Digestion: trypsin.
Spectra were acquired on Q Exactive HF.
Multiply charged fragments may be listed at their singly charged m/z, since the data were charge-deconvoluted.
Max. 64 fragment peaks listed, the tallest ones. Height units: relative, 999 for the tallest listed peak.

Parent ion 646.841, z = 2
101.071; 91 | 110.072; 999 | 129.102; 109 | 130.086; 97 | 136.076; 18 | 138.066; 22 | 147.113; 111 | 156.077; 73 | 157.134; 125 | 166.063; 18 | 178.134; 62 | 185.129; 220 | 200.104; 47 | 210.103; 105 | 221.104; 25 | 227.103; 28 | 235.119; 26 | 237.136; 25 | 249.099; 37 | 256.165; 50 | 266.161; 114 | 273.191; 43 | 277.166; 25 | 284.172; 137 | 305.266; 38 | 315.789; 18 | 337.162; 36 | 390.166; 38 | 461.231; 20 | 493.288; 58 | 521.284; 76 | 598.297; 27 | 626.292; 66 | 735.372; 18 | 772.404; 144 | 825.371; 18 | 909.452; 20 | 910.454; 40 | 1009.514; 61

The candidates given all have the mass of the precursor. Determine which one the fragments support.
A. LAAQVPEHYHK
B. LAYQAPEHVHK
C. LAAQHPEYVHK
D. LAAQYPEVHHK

C fits best. Matched b and y ion counts: 6 for A, 5 for B, 9 for C and 6 for D.

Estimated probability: 99%
Fragment matches: 101.071 is Q immonium, 110.072 is H immonium, 129.102 is y1-18, 130.086 is y1-17, 136.076 is Y immonium, 147.113 is y1, 157.134 is a2, 185.129 is b2, 200.104 is int. AQ, 227.103 is int. PE, 235.119 is int. HP, 237.136 is int. VH, 256.165 is b3, 266.161 is y2-18, 284.172 is y2, 337.162 is int. AQH, 390.166 is int. PEY, 493.288 is a5, 521.284 is b5, 626.292 is int. PEYVH, 772.404 is y6, 909.452 is y7, 910.454 is b8, 1009.514 is b9